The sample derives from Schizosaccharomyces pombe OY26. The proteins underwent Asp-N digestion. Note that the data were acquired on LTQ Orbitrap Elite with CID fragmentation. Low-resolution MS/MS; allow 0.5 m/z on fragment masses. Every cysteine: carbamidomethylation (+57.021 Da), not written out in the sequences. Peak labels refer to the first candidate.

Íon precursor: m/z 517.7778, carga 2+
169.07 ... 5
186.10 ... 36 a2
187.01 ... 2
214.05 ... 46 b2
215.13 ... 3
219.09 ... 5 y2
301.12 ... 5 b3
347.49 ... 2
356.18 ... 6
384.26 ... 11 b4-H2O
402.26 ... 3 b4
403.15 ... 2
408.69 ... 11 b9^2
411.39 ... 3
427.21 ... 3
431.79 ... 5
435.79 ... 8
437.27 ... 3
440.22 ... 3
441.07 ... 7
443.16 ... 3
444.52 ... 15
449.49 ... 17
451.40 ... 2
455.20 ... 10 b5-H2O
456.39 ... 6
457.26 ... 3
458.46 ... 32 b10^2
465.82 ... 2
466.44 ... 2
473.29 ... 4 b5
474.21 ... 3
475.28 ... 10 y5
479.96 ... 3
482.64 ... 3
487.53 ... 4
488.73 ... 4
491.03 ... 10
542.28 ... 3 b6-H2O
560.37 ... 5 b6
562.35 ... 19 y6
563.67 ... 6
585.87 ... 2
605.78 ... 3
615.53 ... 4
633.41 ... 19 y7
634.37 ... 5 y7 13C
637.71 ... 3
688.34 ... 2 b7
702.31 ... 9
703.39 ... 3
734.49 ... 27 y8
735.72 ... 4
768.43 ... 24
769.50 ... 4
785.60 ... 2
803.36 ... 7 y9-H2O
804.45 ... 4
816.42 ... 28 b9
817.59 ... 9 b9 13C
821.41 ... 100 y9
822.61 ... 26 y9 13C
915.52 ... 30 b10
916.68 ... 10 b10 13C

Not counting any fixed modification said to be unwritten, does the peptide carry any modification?
No.

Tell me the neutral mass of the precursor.
1033.541 Da, which is the difference m/z − 1.00728 multiplied by 2.

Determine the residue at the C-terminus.
Threonine (T)

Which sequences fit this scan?
NVSTASKGAVT
How sure: confident
Alternative assignments: nothing close

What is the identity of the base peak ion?
m/z 821.41 is identified as y9, representing the last 9 residues (STASKGAVT), charge 1+.

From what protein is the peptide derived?
Dihydroxy-acid dehydratase, mitochondrial (SPAC17G8.06c, Q10318), residues 584 to 594.

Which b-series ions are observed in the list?
b2, b3, b4, b5, b6, b7, b9 and b10.